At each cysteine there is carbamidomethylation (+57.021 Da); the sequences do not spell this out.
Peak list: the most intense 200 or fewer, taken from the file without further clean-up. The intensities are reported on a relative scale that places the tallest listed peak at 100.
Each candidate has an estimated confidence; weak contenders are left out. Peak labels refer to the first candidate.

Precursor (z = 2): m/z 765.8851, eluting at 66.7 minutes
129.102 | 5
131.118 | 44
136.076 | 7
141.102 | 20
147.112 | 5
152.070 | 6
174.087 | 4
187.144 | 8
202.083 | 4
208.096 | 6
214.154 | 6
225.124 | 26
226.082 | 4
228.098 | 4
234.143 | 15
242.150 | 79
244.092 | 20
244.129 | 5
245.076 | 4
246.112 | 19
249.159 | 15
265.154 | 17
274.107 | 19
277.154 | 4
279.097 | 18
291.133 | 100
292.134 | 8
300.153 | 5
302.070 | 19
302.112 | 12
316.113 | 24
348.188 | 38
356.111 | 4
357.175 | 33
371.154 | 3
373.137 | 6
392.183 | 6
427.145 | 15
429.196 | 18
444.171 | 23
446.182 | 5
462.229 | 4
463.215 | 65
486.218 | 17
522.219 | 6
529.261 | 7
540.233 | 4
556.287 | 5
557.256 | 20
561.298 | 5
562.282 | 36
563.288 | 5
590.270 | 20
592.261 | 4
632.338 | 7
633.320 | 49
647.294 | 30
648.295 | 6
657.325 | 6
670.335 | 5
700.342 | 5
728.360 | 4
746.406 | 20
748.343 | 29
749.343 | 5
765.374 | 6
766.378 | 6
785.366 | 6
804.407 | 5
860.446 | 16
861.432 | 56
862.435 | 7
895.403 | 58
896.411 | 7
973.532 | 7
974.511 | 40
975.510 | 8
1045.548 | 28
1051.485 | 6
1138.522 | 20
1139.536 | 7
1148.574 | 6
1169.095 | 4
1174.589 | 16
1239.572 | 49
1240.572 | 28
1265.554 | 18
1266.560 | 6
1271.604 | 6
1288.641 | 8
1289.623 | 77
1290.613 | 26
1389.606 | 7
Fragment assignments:
ion	m/z
y(1)	147.112
y(2)	234.143
y(3)	348.188
y(4)	463.215
y(5)	562.282
y(6)	633.320
y(7)	746.406
y(8)	861.432
y(9)	974.511
y(10)	1045.548
y(11)	1174.589
y(12)	1289.623
b(2)	242.150
b(3)	357.175
b(4)	486.218
b(5)	557.256
b(6)	670.335
b(7)	785.366
y(1)-H2O	129.102
y(4)-NH3	446.182
y(12)-H2O	1271.604
y(13)-H2O^2+	700.342
b(2)-NH3	225.124
b(5)-NH3	540.233
a(2)	214.154
a(5)	529.261
int NS-CO	174.087
int NS	202.083
int QD	244.092
int DE	245.076
int AID	300.153
int DEA	316.113
int QDE	373.137
int DEAI	429.196
int QDEA	444.171
y(5) 13C	563.288
y(8) 13C	862.435
y(9) 13C	975.510
Rank 1: IQDEAIDIAVN(deam)NSK - fairly high, 95%
Mods: deamidation on N11 | Molecular formula: C64H107N17O26 | Cleavages seen: 12 of 13 | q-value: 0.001 | Organism: Liquorilactobacillus hordei | Measured neutral mass: 1529.756 Da | Order not fixed by the main ion series: I1-Q2

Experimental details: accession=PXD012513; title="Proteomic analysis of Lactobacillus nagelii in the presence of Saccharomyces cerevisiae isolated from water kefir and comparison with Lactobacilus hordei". Sample conditions: organism: Liquorilactobacillus hordei; strain: TMW 1.1822; material: whole culture cells; treatment: none (single culture); time: 10 hour; medium: water kefir medium. Peptides were generated by digestion with trypsin. Peptides were fragmented with HCD and the spectra were recorded on Q Exactive HF.